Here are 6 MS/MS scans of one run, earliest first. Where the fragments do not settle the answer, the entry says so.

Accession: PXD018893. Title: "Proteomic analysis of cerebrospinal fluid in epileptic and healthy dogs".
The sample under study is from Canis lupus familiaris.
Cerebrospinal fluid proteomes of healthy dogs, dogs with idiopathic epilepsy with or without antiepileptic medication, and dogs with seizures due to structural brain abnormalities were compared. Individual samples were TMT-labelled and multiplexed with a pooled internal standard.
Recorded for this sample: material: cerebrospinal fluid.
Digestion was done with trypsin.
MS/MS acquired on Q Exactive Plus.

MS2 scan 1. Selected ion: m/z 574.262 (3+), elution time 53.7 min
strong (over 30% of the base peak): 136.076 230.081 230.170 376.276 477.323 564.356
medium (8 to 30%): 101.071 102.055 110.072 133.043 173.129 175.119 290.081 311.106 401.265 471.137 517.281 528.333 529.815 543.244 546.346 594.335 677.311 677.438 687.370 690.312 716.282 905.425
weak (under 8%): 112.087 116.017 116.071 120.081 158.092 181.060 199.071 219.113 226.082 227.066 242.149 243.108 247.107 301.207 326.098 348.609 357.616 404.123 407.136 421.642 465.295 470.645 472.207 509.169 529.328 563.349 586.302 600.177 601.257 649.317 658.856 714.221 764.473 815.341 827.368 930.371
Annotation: 376.276 -> y1, 477.323 -> y2, 564.356 -> y3, 677.438 -> y4, 764.473 -> y5, 311.106 -> b2, 471.137 -> b3, 600.177 -> b4, 714.221 -> b5, 546.346 -> y3-H2O, 247.107 -> b2-CH4SO, 407.136 -> b3-CH4SO, 404.123 -> int. C(+57.02)EN, 101.071 -> Imm-Q, 102.055 -> Imm-E, 133.043 -> Imm-C(cam), 136.076 -> Imm-Y, 230.170 -> intact tag
Top candidate: YM(+15.99)C(+57.02)ENQDSISTK(+229.16)
Probability correct: 99%
Calculated mass: 1719.7647 Da; Bond coverage: 9 of 11

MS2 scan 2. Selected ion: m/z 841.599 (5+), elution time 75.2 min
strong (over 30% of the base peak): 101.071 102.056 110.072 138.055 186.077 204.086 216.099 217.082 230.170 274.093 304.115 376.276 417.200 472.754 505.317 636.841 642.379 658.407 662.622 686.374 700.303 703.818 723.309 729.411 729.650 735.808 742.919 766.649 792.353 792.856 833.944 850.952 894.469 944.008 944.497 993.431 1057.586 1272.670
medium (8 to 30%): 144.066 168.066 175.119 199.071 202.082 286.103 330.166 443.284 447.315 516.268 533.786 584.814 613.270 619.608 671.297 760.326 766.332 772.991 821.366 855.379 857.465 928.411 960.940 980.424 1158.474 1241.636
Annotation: 376.276 -> y1, 505.317 -> y2, 642.379 -> y3, 729.411 -> y4, 857.465 -> y5, 944.497 -> y6, 472.754 -> y6^2+, 1057.586 -> y7, 1272.670 -> y9, 636.841 -> y9^2+, 686.374 -> y10^2+, 742.919 -> y11^2+, 850.952 -> y13^2+, 894.469 -> y14^2+, 944.008 -> y15^2+, 980.424 -> b7, 671.297 -> b10^2+, 735.808 -> b11^2+, 792.353 -> b12^2+, 928.411 -> b15^2+, 700.303 -> b17^3+, 584.814 -> y8-NH3^2+, 855.379 -> b14-H2O^2+, 199.071 -> int. ES-H2O, 202.082 -> int. SN, 216.099 -> int. SQ, 217.082 -> int. ES, 286.103 -> int. SSE-H2O, 304.115 -> int. SSE, 330.166 -> int. SEL, 417.200 -> int. SSEL, 101.071 -> Imm-Q, 102.056 -> Imm-E, 110.072 -> Imm-H, 230.170 -> intact tag, 792.856 -> b12^2+ isotope
Top candidate: (+229.16)-ASDESNM(+15.99)HSHEIGSQENSEVSSELVSQLSQSHEK(+229.16) picked at isotope +3
Probability correct: 65%
Lower-ranked matches: (+229.16)-ASDESNM(+15.99)HSHEIGSQEN(+0.98)SEVSSELVSQLSQSHEK(+229.16) picked at isotope +2 (confidence 25%)

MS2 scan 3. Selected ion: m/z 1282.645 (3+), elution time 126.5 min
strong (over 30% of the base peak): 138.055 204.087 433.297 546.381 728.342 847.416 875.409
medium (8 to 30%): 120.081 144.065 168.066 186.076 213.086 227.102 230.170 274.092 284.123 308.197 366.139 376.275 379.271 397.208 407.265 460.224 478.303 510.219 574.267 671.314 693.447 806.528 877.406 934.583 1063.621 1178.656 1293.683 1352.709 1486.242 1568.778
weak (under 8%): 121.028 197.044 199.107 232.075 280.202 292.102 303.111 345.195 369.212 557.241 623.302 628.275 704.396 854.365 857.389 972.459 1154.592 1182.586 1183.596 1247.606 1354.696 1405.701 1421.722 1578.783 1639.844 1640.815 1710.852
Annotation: 376.275 -> y1, 433.297 -> y2, 546.381 -> y3, 693.447 -> y4, 806.528 -> y5, 934.583 -> y6, 1063.621 -> y7, 1178.656 -> y8, 1293.683 -> y9, 1421.722 -> y10, 1639.844 -> y12, 345.195 -> b1, 460.224 -> b2, 574.267 -> b3, 671.314 -> b4, 728.342 -> b5, 875.409 -> b6, 972.459 -> b7, 1182.586 -> b9, 1352.709 -> b11, 1578.783 -> b13, 557.241 -> b3-NH3, 857.389 -> b6-H2O, 847.416 -> a6, 1154.592 -> a9, 199.107 -> int. PE-CO, 213.086 -> int. PD, 227.102 -> int. PE, 232.075 -> int. C(+57.02)A, 284.123 -> int. PDA, 303.111 -> int. C(+57.02)AA, 308.197 -> int. PPL, 397.208 -> int. VAPE, 407.265 -> int. PPLV, 478.303 -> int. PPLVA, 510.219 -> int. PEPDA, 623.302 -> int. PEPDAL, 628.275 -> int. PDALC(+57.02)A, 120.081 -> Imm-F, 230.170 -> intact tag, 1183.596 -> b9 isotope
Top candidate: (+229.16)-DDNPGFPPLVAPEPDALC(+57.02)AAFQDN(+0.98)EQLFLGK(+229.16) picked at isotope +1
Probability correct: 90%
Calculated mass: 3843.9071 Da; Bond coverage: 21 of 30

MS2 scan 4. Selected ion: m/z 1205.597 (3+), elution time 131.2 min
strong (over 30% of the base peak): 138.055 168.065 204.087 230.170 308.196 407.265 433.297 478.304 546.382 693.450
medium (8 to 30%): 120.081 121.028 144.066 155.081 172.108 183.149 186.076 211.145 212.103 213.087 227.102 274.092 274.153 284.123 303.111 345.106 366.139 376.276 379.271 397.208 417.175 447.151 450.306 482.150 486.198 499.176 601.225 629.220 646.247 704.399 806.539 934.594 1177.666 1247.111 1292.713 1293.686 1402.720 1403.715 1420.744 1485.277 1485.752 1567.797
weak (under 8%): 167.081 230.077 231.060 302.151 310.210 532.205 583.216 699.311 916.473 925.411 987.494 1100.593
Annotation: 376.276 -> y1, 433.297 -> y2, 546.382 -> y3, 693.450 -> y4, 806.539 -> y5, 934.594 -> y6, 1177.666 -> y8, 1292.713 -> y9, 1420.744 -> y10, 1485.277 -> y25^2+, 231.060 -> b2, 345.106 -> b3, 499.176 -> b5, 646.247 -> b6, 1403.715 -> y10-NH3, 482.150 -> b5-NH3, 629.220 -> b6-NH3, 284.123 -> int. PDA, 302.151 -> int. PGF, 303.111 -> int. C(+57.02)AA, 308.196 -> int. PPL, 310.210 -> int. PLV, 397.208 -> int. VAPE, 407.265 -> int. PPLV, 478.304 -> int. PPLVA, 120.081 -> Imm-F, 230.170 -> intact tag
Top candidate: DDNPGFPPLVAPEPDALC(+57.02)AAFQDNEQLFLGK(+229.16)
Probability correct: 90%
Calculated mass: 3613.7602 Da; Bond coverage: 13 of 30

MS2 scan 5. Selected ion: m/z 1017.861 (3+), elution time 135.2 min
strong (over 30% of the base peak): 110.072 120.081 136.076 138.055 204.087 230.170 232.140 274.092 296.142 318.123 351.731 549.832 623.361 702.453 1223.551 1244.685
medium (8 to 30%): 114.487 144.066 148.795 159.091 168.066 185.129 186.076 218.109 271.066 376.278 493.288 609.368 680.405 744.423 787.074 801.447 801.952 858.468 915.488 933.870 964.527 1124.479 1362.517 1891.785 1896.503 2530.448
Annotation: 232.140 -> y2, 1124.479 -> y10, 1223.551 -> y11, 702.453 -> b2, 351.731 -> b2^2+, 493.288 -> b5^2+, 549.832 -> b6^2+, 623.361 -> b7^2+, 801.447 -> b10^2+, 858.468 -> b11^2+, 120.081 -> Imm-F, 230.170 -> intact tag, 801.952 -> b10^2+ isotope
Top candidate: (+229.16)-K(+229.16)DPEGLFLQDNIVAEFSVDEN(+0.98)GR
Probability correct: 80%

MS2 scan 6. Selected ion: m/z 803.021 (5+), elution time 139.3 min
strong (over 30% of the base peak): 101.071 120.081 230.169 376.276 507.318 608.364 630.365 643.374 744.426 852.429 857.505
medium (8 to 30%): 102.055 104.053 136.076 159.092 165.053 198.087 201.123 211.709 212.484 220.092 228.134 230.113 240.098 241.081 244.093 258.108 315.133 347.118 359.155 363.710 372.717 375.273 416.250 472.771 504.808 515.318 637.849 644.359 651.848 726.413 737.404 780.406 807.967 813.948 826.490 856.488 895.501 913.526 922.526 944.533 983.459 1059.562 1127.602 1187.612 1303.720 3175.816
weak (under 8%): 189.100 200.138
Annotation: 376.276 -> y1, 507.318 -> y2, 608.364 -> y3, 737.404 -> y4, 852.429 -> y5, 416.250 -> b1, 515.318 -> b2, 643.374 -> b3, 744.426 -> b4, 857.505 -> b5, 944.533 -> b6, 1059.562 -> b7, 1187.612 -> b8, 726.413 -> b4-H2O, 200.138 -> int. VQ-CO, 201.123 -> int. LS, 228.134 -> int. VQ, 230.113 -> int. QT, 240.098 -> int. QE-H2O, 244.093 -> int. DQ, 258.108 -> int. QE, 359.155 -> int. TQE, 101.071 -> Imm-Q, 102.055 -> Imm-E, 104.053 -> Imm-M, 159.092 -> Imm-W, 230.169 -> intact tag
Top candidate: (+229.16)-WVQTLSDQVQEGVLNTQVTQELTALM(+15.99)DETMK(+229.16) picked at isotope +1
Probability correct: 80%